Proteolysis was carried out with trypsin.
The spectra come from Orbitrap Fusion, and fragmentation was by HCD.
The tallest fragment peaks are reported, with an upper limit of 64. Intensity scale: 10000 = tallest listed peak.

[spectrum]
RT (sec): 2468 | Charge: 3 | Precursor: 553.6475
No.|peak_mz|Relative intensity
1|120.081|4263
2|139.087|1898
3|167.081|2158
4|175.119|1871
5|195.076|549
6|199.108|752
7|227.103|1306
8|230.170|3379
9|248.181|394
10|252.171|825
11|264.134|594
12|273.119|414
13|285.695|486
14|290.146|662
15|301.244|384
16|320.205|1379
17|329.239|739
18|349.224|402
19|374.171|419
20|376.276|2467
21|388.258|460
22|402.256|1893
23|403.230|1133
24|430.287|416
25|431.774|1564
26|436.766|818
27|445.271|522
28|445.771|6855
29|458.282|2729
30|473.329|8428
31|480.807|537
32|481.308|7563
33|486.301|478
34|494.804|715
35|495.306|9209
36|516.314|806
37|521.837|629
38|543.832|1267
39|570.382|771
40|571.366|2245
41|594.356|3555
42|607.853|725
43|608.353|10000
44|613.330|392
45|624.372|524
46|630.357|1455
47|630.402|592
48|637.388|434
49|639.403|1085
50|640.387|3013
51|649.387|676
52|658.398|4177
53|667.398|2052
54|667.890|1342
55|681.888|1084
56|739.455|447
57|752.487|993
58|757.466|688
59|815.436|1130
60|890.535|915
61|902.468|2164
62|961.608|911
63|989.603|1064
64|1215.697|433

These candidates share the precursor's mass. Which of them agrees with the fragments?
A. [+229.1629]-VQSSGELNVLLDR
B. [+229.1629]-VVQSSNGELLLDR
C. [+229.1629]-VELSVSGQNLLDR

Answer: C, [+229.1629]-VELSVSGQNLLDR.

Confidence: confident
Annotated peaks: 175.119: y(1) | 230.170: whole tag | 273.119: y(2)-NH3 | 290.146: y(2) | 301.244: a(1) | 329.239: b(1) | 403.230: y(3) | 430.287: a(2) | 458.282: b(2) | 516.314: y(4) | 571.366: b(3) | 613.330: y(5)-NH3 | 630.357: y(5) | 630.402: a(4) | 640.387: b(4)-H2O | 658.398: b(4) | 739.455: b(5)-H2O | 757.466: b(5) | 815.436: y(7) | 902.468: y(8)